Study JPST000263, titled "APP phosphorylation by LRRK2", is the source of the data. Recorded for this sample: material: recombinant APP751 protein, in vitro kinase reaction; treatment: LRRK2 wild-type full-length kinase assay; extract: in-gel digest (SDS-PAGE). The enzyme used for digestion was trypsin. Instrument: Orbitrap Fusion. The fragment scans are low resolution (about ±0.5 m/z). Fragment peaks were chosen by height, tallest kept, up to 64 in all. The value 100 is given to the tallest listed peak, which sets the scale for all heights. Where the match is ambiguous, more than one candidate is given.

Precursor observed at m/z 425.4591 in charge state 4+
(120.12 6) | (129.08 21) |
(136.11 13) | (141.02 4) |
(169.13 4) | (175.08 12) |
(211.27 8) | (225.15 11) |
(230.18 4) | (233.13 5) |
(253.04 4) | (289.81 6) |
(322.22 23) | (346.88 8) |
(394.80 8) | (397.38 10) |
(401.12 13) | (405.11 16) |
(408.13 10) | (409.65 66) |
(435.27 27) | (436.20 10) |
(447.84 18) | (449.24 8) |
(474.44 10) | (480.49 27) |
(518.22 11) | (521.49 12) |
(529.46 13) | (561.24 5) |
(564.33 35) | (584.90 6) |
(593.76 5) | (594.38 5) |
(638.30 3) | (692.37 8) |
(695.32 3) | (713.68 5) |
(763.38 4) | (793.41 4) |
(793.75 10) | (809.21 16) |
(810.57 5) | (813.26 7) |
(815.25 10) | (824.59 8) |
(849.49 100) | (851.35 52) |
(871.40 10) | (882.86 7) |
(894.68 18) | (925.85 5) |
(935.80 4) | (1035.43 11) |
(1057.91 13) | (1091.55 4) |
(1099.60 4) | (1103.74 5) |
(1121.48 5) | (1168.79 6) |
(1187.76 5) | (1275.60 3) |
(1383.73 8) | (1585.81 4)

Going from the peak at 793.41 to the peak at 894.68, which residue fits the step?
A gap of 101.27 fits threonine (T), residue mass 101.05.

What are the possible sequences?
M[Oxidation]LDHEYTTKEIFR (confidence 99%)

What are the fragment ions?
564.33 -> y4+ | 435.27 -> y3+ | 480.49 -> y11+++ | 322.22 -> y2+ | 447.84 -> y7++ | 894.68 -> y7+ | 529.46 -> y8++ | 136.11 -> imm(Y) | 175.08 -> y1+ | 518.22 -> y12+++ | 436.20 -> y3+ iso1 | 397.38 -> y6++ | 692.37 -> y5+ | 346.88 -> y5++ | 584.90 -> y9-H2O++ | 233.13 -> a2+ | 593.76 -> y9++ | 793.41 -> y6+

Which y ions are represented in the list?
y1, y2, y3, y4, y5, y6, y7, y8, y9, y11 and y12.

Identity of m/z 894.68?
The peak at m/z 894.68 is assigned to y7+, which represents the last 7 residues (TTKEIFR), charge 1+.

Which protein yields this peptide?
DNA topoisomerase 1 (TOP1, P11387), residues 263 to 275.

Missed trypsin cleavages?
1, C-terminal to K9.